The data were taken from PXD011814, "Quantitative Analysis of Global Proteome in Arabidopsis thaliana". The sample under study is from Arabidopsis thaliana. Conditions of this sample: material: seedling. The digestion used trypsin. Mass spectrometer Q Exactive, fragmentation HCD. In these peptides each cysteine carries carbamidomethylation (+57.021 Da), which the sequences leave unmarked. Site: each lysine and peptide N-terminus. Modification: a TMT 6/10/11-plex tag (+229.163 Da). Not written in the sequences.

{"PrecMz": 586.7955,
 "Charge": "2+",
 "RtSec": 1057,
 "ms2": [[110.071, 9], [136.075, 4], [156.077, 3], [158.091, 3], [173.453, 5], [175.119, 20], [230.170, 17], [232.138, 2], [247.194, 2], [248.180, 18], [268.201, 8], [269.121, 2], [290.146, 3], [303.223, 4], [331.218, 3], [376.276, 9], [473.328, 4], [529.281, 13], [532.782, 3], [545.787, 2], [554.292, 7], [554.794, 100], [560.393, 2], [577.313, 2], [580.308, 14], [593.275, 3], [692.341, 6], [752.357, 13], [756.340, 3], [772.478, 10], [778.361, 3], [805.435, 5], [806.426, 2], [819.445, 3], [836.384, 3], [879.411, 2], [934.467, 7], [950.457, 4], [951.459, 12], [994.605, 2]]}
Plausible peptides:
#1 TM[Oxidation]DYLER | firm, 98%
Modifications: oxidation on M2
Error: +1.6 ppm
Matched intensity: 58%
Precursor neutral mass: 1171.576 Da
Fragment matches: 554.794 prec-CH4SO^2+; 175.119 y1; 230.170 whole tag; 580.308 y4; 529.281 b3-CH4SO; 934.467 b6-CH4SO; 692.341 b4-CH4SO; 303.223 a1; 136.075 Y immonium; 331.218 b1; 593.275 b3; 158.091 y1-NH3; 756.340 b4